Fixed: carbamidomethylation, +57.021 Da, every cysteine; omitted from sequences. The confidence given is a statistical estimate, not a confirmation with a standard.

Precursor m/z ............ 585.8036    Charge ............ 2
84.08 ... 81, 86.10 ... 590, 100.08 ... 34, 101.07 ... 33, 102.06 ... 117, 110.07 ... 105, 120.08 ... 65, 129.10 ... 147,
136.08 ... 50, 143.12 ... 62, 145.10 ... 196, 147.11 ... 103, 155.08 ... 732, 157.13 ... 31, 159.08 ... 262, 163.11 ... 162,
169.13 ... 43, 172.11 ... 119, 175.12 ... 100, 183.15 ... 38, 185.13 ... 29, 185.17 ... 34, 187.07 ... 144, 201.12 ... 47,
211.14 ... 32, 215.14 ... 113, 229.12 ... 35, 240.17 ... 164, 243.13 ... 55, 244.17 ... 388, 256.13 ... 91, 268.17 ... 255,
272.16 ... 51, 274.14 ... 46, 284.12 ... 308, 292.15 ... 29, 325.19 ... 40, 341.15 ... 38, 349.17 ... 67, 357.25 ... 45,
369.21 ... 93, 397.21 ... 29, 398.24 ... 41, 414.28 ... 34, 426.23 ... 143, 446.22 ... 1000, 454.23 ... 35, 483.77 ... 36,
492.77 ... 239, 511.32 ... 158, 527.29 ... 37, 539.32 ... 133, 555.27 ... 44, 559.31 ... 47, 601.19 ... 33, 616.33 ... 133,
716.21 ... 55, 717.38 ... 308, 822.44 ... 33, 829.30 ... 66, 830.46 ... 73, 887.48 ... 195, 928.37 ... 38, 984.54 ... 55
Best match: not identified
Measured neutral mass: 1169.593 Da

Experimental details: The sample originates from Canis lupus familiaris. Conditions of this sample: strain: adipose-derived mesenchymal stem cells; material: secretome (conditioned culture medium); health: healthy donor; medium: serum-free DMEM low glucose, 48 h; extract: TCA/deoxycholate protein precipitation, trypsin digest. Protease: trypsin. The data come from Q Exactive Plus.